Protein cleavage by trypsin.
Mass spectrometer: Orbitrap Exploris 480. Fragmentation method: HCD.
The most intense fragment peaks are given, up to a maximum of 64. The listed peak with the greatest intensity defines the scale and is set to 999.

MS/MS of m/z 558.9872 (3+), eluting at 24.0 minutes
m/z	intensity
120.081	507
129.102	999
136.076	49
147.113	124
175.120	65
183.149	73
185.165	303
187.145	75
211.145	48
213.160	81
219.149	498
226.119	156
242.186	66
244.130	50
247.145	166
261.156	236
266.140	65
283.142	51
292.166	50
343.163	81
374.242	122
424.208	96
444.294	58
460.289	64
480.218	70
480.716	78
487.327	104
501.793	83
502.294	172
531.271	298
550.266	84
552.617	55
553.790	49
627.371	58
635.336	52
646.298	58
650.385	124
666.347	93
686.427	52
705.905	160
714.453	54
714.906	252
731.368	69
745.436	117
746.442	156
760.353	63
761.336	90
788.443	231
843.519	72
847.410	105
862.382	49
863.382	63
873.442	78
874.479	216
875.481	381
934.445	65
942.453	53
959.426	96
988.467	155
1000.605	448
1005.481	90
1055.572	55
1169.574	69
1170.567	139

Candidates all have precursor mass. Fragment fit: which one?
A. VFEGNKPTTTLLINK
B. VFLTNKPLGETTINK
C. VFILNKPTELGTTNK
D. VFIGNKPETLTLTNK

Option A.

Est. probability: 99%
Assigned peaks: y1-18 = 129.102, Imm-F = 120.081, a2 = 219.149, y9 = 1000.605, y13^2 = 714.906, y2 = 261.156, y14^2 = 788.443, b2 = 247.145, y13-18^2 = 705.905, y12^2 = 650.385, y1 = 147.113, y3 = 374.242, y4 = 487.327, b8 = 873.442, int(PTTTLL) = 627.371, y2-17 = 244.130
Probable second peptide in the scan: VIYKPLPTDDPMQR, 3+, precursor 558.30. Ions: y1 = 175.120, b2 = 213.160, y4 = 531.271, y5 = 646.298, b6 = 714.453, y8 = 959.426